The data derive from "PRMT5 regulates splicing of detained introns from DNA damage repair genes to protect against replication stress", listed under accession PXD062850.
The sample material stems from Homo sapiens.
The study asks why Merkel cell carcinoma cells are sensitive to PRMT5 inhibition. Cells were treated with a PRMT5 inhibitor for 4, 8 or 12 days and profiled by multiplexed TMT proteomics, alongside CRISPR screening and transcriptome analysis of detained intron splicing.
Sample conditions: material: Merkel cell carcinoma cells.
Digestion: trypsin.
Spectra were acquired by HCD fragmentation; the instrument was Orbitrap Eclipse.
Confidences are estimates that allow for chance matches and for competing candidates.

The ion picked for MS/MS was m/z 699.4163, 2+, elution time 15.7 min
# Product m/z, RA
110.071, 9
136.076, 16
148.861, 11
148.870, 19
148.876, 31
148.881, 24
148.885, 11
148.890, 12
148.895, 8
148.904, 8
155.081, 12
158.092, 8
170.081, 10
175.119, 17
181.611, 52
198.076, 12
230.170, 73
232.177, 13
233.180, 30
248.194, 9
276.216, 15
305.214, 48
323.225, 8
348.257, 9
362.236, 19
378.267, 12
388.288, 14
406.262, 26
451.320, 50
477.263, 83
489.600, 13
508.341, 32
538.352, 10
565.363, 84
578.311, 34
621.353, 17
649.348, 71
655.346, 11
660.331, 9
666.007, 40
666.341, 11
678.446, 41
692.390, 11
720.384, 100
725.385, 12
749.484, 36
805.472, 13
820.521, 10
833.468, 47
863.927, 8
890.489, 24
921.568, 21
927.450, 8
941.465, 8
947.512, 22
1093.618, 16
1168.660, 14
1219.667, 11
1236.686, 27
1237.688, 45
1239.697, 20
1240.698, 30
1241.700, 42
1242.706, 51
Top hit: (tmtpro)-GDTAALGGK(tmtpro) (0.99)
Modified residues: a TMTpro tag on the N-terminus and a TMTpro tag on K9 | Calculated monoisotopic mass: 1396.8171 Da | Error: +0.7 ppm | Share of listed intensity explained: 47% | Bonds covered: 8 of 8 | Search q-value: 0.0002 | Protein match: Protein canopy homolog 3 (CNPY3, Q9BT09) | Taxon: Homo sapiens | Measured neutral mass: 1396.818 Da | Order not fixed by the main ion series: none
Matched peaks:
720.384  b5
565.363  y3
477.263  b2
649.348  b4
451.320  y1
305.214  whole tag
833.468  b6
678.446  y4
749.484  y5
578.311  b3
508.341  y2
890.489  b7
947.512  b8
921.568  y7
362.236  b1
621.353  a4
805.472  a6
692.390  a5
820.521  y6